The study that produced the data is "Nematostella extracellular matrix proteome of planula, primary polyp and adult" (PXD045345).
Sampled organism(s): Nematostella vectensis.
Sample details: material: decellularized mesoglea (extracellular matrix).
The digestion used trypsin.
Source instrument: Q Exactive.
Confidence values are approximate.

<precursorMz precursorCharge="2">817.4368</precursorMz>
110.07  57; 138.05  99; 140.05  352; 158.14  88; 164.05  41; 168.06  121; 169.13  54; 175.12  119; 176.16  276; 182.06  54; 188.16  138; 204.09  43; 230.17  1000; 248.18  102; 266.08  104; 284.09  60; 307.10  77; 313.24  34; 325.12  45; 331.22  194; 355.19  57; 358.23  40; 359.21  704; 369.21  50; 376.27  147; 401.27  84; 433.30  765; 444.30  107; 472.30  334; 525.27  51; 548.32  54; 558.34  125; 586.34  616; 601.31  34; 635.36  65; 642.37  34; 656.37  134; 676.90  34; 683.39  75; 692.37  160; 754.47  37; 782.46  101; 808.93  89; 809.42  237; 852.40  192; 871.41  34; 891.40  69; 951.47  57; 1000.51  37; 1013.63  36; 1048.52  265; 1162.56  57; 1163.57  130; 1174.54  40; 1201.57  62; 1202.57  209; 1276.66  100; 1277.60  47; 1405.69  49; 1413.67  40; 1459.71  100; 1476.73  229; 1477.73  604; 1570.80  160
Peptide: (tmt)-ELNPVC(cam)GSDGK(tmt) - 0.99
PTMs: a TMT 6/10/11-plex tag on the N-terminus, carbamidomethylation on C6 and a TMT 6/10/11-plex tag on K11; Calculated mass: 1632.8547 Da; Precursor mass error: +2.7 ppm; Intensity explained: 53%; Bond coverage: 10 of 10; Organism: Nematostella vectensis; Residues the ladder does not order: none
Assignments: 230.17 cleaved tag | 331.22 a1 | 359.21 b1 | 376.27 y1 | 433.30 y2 | 444.30 a2 | 472.30 b2 | 548.32 y3 | 558.34 a3 | 586.34 b3 | 635.36 y4 | 683.39 b4 | 692.37 y5 | 754.47 a5 | 782.46 b5 | 852.40 y6 | 951.47 y7 | 1048.52 y8 | 1162.56 y9 | 1201.57 b9